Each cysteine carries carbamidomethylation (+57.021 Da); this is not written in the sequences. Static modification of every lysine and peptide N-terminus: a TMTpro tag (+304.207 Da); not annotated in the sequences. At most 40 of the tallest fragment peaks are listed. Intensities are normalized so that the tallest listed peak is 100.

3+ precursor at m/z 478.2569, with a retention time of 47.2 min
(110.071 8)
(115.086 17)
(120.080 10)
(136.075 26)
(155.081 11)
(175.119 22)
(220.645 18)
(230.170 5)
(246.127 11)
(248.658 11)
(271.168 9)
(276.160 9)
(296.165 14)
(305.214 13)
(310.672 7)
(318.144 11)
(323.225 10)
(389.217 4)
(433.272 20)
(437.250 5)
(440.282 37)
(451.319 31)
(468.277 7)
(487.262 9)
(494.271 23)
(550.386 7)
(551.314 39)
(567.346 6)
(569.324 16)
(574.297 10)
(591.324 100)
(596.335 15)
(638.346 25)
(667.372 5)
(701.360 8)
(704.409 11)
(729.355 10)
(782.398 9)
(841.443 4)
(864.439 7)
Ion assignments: 136.075 imm Y, 155.081 internal-PG, 175.119 y1, 296.165 y5++, 305.214 cleaved tag, 318.144 internal-PGY, 437.250 y3, 440.282 a1, 468.277 b1, 494.271 y4, 551.314 b2-H2O, 569.324 b2, 574.297 y5-NH3, 591.324 y5, 701.360 a3, 704.409 y6, 729.355 b3, 864.439 y7
Top candidate: YTCLPGYVR
Assignment confidence: 99%
Close rivals: none in contention
Modifications: only the fixed ones
Molecular formula: C59[13C]7H102N14[15N]2O17S
Precursor error: -1.1 ppm
Intensity explained: 59%
Backbone bonds with an ion: 7 of 8
Measured neutral mass: 1431.749 Da
Order not shown by the fragments: Y7-V8

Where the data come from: The sample originates from Homo sapiens. For digestion, trypsin was used. Recorded with HCD fragmentation (instrument: Orbitrap Exploris 480).